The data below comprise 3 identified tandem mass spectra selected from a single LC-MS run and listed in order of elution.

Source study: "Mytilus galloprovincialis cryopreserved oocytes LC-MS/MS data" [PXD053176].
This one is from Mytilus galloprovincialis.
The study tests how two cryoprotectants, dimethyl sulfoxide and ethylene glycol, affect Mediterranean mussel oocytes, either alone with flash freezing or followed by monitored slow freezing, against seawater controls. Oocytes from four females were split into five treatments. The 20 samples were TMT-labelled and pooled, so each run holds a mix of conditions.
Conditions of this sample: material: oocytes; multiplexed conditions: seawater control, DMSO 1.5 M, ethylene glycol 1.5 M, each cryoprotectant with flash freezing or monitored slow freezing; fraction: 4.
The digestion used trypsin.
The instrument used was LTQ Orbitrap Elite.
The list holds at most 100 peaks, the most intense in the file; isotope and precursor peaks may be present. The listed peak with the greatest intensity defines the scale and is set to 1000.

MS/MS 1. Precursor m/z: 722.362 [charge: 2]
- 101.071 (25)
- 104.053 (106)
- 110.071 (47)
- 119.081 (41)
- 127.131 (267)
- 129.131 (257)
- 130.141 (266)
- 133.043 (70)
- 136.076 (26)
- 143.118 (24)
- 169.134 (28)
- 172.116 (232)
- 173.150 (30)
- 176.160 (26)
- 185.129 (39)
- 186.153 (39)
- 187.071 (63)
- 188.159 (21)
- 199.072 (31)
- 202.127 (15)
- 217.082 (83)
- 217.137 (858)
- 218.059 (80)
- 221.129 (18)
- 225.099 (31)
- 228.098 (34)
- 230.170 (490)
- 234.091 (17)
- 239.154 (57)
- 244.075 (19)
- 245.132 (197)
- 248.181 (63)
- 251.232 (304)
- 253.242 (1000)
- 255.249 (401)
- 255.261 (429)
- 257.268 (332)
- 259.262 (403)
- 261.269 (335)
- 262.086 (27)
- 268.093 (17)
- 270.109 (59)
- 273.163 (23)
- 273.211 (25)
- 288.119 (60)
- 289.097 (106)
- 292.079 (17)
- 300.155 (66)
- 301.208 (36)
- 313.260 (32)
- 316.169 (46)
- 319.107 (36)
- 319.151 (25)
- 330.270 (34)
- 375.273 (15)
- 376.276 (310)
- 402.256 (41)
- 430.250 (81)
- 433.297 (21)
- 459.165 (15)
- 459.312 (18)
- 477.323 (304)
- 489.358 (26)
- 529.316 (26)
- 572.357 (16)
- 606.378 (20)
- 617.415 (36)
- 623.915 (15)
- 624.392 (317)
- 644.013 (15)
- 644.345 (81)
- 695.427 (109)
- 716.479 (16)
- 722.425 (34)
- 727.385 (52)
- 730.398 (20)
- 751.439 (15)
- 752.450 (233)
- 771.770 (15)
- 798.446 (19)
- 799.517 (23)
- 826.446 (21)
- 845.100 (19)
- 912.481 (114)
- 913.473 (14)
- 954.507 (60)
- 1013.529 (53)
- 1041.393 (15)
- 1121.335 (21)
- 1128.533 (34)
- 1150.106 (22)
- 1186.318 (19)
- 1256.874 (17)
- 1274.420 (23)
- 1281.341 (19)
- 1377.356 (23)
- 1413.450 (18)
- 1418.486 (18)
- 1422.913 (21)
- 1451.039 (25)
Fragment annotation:
* 104.053 = immonium M
* 127.131 = reporter
* 129.131 = reporter
* 130.141 = reporter
* 133.043 = immonium C(cam)
* 217.137 = a2
* 230.170 = whole tag
* 245.132 = b2
* 270.109 = int. ADT-H2O
* 288.119 = int. ADT
* 289.097 = int. C(cam)GA
* 300.155 = int. LAD
* 316.169 = b3
* 319.107 = int. TC(cam)G
* 376.276 = y1
* 459.312 = y2-H2O
* 477.323 = y2
* 606.378 = y3-H2O
* 624.392 = y3
* 695.427 = y4
* 752.450 = y5
* 912.481 = y6
* 1013.529 = y7
Candidates:
1. MLADTC(cam)GAFTK(tmt) (confident)

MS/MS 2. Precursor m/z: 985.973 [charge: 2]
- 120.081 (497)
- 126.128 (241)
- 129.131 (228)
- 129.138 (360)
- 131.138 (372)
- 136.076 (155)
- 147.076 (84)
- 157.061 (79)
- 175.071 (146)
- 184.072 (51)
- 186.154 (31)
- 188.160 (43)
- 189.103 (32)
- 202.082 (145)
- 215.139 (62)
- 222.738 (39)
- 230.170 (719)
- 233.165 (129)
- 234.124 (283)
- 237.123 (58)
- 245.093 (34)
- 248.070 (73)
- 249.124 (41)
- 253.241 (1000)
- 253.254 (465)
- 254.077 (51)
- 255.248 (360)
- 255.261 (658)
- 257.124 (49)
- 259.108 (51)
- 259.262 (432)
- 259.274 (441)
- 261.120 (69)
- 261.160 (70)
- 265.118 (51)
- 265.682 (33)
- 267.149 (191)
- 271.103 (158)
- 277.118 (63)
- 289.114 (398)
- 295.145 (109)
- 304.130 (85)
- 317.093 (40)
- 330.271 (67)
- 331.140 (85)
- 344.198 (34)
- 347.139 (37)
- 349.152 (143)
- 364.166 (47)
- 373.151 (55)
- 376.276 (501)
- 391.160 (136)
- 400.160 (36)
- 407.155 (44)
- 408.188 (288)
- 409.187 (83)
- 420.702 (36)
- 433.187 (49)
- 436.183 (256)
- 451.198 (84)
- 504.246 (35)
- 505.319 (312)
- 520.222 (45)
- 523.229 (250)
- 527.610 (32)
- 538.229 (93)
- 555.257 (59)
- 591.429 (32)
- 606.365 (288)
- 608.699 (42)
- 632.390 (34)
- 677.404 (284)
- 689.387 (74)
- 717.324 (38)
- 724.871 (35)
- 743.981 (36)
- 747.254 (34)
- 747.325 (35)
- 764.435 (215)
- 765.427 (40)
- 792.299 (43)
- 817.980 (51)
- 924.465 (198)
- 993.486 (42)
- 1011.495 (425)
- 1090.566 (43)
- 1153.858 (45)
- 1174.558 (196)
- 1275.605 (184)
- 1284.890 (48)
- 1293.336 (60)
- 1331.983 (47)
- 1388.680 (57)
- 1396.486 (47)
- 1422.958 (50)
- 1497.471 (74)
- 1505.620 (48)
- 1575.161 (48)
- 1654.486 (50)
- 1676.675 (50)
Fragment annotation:
* 120.081 = immonium F
* 126.128 = reporter
* 129.131 = reporter
* 129.138 = reporter
* 131.138 = reporter
* 136.076 = immonium Y
* 147.076 = a2
* 157.061 = b2-H2O
* 175.071 = b2
* 230.170 = whole tag
* 261.120 = a3
* 271.103 = b3-H2O
* 289.114 = b3
* 331.140 = int. SNF-H2O
* 349.152 = int. SNF
* 376.276 = y1
* 408.188 = a4
* 409.187 = int. NFF
* 436.183 = b4
* 505.319 = y2
* 606.365 = y3
* 677.404 = y4
* 764.435 = y5
* 924.465 = y6
* 993.486 = y7-H2O
* 1011.495 = y7
* 1174.558 = y8
* 1275.605 = y9
Candidates:
1. SSNFFLTYSC(cam)SATEK(tmt) (confident)

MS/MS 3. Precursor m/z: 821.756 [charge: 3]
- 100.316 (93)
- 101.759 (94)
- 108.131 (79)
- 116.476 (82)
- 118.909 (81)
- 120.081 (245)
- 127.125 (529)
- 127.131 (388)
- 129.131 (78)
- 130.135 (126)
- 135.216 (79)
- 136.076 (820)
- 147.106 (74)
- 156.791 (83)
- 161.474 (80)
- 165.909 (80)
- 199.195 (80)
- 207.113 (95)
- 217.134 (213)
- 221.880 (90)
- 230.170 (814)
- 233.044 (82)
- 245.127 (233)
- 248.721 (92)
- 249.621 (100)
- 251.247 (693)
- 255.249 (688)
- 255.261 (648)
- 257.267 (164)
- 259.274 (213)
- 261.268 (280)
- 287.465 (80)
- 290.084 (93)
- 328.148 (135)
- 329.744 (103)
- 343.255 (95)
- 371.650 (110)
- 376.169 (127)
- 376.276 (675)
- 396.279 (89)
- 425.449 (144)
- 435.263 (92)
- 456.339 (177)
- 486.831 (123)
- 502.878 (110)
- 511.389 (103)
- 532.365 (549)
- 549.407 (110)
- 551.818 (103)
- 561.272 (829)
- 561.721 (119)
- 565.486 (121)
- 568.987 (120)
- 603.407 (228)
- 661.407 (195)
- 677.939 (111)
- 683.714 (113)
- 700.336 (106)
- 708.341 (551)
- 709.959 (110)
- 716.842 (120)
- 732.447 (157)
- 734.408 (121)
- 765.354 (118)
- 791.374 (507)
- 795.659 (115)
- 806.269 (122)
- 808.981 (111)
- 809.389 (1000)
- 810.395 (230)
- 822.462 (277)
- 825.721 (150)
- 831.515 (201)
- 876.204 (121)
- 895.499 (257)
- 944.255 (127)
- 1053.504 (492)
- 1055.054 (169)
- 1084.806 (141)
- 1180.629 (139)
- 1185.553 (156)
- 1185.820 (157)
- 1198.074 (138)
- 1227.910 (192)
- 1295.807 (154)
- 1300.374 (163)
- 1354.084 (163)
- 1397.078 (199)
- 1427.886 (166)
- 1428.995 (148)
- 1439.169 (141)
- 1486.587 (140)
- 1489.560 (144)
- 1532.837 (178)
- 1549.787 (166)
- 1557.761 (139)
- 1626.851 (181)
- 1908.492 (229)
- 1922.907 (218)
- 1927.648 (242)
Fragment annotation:
* 120.081 = immonium F
* 127.125 = reporter
* 127.131 = reporter
* 129.131 = reporter
* 130.135 = reporter
* 136.076 = immonium Y
* 230.170 = whole tag
* 376.169 = int. PFM
* 376.276 = y1
* 532.365 = y3
* 561.272 = b3
* 661.407 = y4
* 708.341 = b4
* 732.447 = y5
* 791.374 = b5-H2O
* 809.389 = b5
* 810.395 = b5 isotope
* 895.499 = y6
* 1053.504 = b7
* 1180.629 = y9
Candidates:
1. (tmt)-SEDFTPFMVN(deam)GIYAEGVK(tmt) (probable)